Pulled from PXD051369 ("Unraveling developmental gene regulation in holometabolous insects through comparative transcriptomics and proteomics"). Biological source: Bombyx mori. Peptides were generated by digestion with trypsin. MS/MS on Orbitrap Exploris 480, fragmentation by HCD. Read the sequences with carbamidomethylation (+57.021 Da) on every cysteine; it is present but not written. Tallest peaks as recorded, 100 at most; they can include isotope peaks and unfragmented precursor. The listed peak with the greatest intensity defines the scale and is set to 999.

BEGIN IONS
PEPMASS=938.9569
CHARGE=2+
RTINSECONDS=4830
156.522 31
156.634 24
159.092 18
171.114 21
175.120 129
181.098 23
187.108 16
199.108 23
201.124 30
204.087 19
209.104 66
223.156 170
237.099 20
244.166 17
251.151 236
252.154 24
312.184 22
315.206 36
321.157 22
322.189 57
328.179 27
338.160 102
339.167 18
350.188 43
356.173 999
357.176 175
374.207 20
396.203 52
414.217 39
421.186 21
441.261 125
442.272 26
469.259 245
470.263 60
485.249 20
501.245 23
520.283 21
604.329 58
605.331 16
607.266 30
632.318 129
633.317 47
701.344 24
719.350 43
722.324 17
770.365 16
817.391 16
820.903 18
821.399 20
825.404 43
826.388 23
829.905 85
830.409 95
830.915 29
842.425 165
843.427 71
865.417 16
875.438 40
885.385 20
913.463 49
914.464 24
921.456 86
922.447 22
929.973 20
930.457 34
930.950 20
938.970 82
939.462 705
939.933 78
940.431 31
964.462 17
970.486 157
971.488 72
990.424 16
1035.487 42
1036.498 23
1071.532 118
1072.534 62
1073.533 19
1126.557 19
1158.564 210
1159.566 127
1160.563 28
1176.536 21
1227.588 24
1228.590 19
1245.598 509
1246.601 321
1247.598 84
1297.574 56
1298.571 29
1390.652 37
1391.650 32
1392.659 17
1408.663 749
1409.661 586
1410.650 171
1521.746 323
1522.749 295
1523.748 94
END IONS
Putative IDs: {"FAHLYSSTGAPIYMYR": "very high, 99%"}
Modifications: none
Precursor mass error: +0.8 ppm
Explained intensity: 79%
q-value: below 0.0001
Neutral mass: 1875.899 Da
Residues whose order the peaks leave open: P11-M14
Peak annotations: 356.173 b3, 1408.663 y12, 1409.661 y12 M+1, 1245.598 y11, 1521.746 y13, 1246.601 y11 M+1, 1522.749 y13 M+1, 469.259 b4, 251.151 int(HL), 1158.564 y10, 357.176 b3 M+1, 223.156 int(HL-CO), 842.425 y6, 970.486 y8, 175.120 y1, 632.318 b5, 1159.566 y10 M+1, 441.261 a4, 1071.532 y9, 338.160 b3-H2O, 830.409 y14 2+ M+1, 1523.748 y13 M+2, 829.905 y14 2+, 1247.598 y11 M+2, 971.488 y8 M+1, 843.427 y6 M+1, 209.104 int(AH), 1072.534 y9 M+1, 470.263 b4 M+1, 604.329 a5, 322.189 int(AHL), 913.463 y7, 633.317 b5 M+1, 825.404 y6-NH3, 719.350 b6, 1035.487 b10, 414.217 int(HLY), 1390.652 y12-H2O, 1391.650 y12-H2O M+1, 830.915 y14 2+ M+2, 1160.563 y10 M+2, 328.179 a3, 252.154 int(HL) M+1, 701.344 b6-H2O, 1227.588 y11-H2O, 914.464 y7 M+1, 501.245 int(HLYS), 1036.498 b10 M+1, 321.157 y2-NH3, 374.207 int(PIY), 821.399 y14-H2O 2+ M+1, 485.249 int(AHLY), 1073.533 y9 M+2, 1228.590 y11-H2O M+1, 820.903 y14-H2O 2+, 964.462 b9, 1392.659 y12-H2O M+2, 605.331 a5 M+1, 865.417 y15 2+, 770.365 b14 2+